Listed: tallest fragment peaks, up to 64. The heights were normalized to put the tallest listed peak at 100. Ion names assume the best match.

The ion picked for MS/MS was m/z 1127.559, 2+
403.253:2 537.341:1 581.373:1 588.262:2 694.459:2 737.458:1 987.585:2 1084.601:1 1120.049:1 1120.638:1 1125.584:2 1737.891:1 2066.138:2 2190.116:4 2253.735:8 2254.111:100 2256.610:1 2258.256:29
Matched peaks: {"y5": 581.373, "y6": 694.459, "y16": 1737.891, "b6": 588.262, "precursor": 2254.111}
Possible identities: {"DSNSLAYYNM[+15.9949]ASGAVIHLALK": "low"}
Measured neutral mass: 2253.103 Da

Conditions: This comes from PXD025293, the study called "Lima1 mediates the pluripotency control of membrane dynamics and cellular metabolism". The sample analysed here came from Mus musculus. Conditions of this sample: treatment: proximity-dependent biotinylation of Lima1 interactors; extract: anti-biotin antibody enrichment of biotinylated peptides. The peptides result from digestion with trypsin. The instrument used was timsTOF Pro. Multiply charged fragments may be listed at their singly charged m/z, since the data were charge-deconvoluted.